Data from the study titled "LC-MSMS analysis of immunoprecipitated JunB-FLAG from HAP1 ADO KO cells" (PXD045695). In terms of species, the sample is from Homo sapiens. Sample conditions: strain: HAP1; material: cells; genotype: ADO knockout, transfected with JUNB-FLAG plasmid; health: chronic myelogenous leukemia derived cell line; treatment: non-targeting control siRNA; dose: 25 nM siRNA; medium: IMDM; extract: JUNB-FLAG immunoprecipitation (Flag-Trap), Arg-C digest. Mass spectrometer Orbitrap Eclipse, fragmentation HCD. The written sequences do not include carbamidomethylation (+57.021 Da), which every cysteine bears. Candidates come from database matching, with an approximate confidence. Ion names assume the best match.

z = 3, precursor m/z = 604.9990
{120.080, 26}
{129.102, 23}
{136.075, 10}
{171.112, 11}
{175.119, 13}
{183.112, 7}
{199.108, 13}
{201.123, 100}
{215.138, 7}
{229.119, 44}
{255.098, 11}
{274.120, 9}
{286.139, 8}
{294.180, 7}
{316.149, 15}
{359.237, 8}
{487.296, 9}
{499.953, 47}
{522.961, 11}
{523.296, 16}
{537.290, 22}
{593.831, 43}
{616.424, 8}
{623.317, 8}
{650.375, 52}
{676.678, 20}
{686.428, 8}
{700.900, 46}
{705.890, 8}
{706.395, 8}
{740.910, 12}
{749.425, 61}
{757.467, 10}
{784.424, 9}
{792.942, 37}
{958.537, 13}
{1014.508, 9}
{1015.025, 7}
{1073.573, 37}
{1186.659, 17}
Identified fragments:
m/z 175.119: y1
m/z 359.237: y3
m/z 487.296: y4
m/z 686.428: y6
m/z 757.467: y7
m/z 958.537: y9
m/z 1073.573: y10
m/z 537.290: y10²⁺
m/z 1186.659: y11
m/z 593.831: y11²⁺
m/z 650.375: y12²⁺
m/z 700.900: y13²⁺
m/z 749.425: y14²⁺
m/z 499.953: y14³⁺
m/z 792.942: y15²⁺
m/z 229.119: b2
m/z 316.149: b3
m/z 784.424: b15²⁺
m/z 740.910: y14-NH3²⁺
m/z 201.123: a2
m/z 171.112: int PT-CO
m/z 199.108: int PT
m/z 215.138: int TL
m/z 286.139: int SPT
Call: DLSPTLIDNSAAKQLAR, near certain, 99%
Chemical formula: C77H133N23O27
Precursor mass error: +0.6 ppm
Matched intensity: 77%
Cleavages seen: 13 of 16
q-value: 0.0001
Protein: CTTNBP2 N-terminal-like protein (CTTNBP2NL, Q9P2B4)
Protein positions: 486-502
Species: Homo sapiens
Measured neutral mass: 1811.975 Da
Stretches of unproven order: D1-L2, N9-S10, A12-K13